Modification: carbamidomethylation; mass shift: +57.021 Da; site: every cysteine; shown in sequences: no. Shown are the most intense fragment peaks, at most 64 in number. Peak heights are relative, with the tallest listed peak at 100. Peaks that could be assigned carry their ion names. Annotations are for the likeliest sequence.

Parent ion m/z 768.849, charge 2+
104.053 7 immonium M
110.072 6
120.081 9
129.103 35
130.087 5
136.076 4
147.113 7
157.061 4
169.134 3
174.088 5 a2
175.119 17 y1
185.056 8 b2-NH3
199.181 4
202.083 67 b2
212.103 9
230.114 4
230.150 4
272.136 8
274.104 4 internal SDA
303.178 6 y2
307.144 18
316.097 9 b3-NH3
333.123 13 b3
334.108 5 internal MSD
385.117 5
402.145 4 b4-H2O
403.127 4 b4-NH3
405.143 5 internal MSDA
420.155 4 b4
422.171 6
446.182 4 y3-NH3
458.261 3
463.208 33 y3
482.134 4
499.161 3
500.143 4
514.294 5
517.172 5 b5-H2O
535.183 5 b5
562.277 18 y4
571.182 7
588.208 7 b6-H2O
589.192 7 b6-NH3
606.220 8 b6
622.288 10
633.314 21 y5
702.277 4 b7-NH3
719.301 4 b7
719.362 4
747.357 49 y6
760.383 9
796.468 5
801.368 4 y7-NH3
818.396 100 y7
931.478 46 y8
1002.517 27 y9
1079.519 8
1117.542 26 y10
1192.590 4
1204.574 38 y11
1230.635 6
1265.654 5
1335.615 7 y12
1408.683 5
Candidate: SNMSDALANAVCQR - 99%
Modified residues: only the fixed ones
Formula: C59H101N21O23S2
Theoretical neutral mass: 1535.6821 Da
Intensity explained: 73%
Bond coverage: 12 of 13
From protein: LIM and senescent cell antigen-like-containing domain protein 2 (LIMS2, Q7Z4I7)
Position in protein: 4-17
Observed mass: 1535.683 Da
Order taken from the database: S1-N2

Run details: The biological source of the sample is Homo sapiens. Sample conditions: material: kidney tissue; method: LC-MS/MS, Q Exactive HF. Fragmented by HCD.